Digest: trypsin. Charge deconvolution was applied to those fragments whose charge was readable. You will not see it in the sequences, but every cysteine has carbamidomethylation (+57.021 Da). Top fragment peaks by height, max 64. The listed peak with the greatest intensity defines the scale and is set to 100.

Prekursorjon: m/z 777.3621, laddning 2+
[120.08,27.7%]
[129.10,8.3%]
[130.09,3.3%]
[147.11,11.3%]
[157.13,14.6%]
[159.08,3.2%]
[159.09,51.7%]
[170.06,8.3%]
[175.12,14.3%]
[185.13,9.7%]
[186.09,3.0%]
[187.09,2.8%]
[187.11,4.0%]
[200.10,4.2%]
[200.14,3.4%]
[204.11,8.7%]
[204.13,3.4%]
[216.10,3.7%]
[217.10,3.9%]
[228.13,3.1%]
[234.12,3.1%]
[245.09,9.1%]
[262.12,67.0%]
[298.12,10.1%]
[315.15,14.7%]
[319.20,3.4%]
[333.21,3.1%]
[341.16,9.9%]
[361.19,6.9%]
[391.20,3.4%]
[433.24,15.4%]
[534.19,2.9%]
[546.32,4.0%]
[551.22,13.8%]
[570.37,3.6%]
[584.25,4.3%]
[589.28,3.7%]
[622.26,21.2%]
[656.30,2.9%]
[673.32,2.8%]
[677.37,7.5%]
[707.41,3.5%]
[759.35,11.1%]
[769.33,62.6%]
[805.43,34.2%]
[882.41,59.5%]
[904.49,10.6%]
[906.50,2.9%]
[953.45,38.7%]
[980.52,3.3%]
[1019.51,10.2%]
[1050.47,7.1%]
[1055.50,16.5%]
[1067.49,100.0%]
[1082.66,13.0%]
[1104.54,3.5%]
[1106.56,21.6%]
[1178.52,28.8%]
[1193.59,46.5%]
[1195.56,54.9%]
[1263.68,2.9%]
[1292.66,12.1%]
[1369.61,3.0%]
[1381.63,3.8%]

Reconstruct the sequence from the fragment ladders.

Charge 2+ and m/z 777.3621 put the neutral mass of the precursor at 1552.710 Da.

The y series goes from the C-terminus, and its starting value is water plus a proton (19.018):
y1 175.12: +156.10 = R
y3 391.20: +216.08 = maybe D + T, or E + S; order not shown
y4 551.22: +160.02 = C(+57.02)
y5 622.26: +71.04 = A
y6 769.33: +147.07 = F
y7 882.41: +113.08 = L/I
y8 953.45: +71.04 = A
y9 1067.49: +114.04 = N
y10 1195.56: +128.07 = Q
y11 1381.63: +186.07 = W
Last y ion to MH+: 172.09 = maybe A + T; order not shown

Result: <gap 172.09>WQNALFAC<gap 216.08>R, incomplete where a mass is shown. Read L as L or I.

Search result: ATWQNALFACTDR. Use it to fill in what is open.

AT accounts for the 172.09 gap (calc. 172.085).
TD accounts for the 216.08 gap (calc. 216.075).
Peptide mass: 1552.709 Da (calculated).

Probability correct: 99%
Explained peaks:
120.08,Imm-F
157.13,AL-CO internal
159.09,Imm-W
175.12,y1
185.13,AL internal
186.09,NA internal
315.15,WQ internal
341.16,b3-H2O
391.20,y3
534.19,y4-NH3
551.22,y4
584.25,b5-NH3
589.28,y10-H2O²⁺
622.26,y5
769.33,y6
882.41,y7
953.45,y8
1050.47,y9-NH3
1067.49,y9
1178.52,y10-NH3
1195.56,y10
1381.63,y11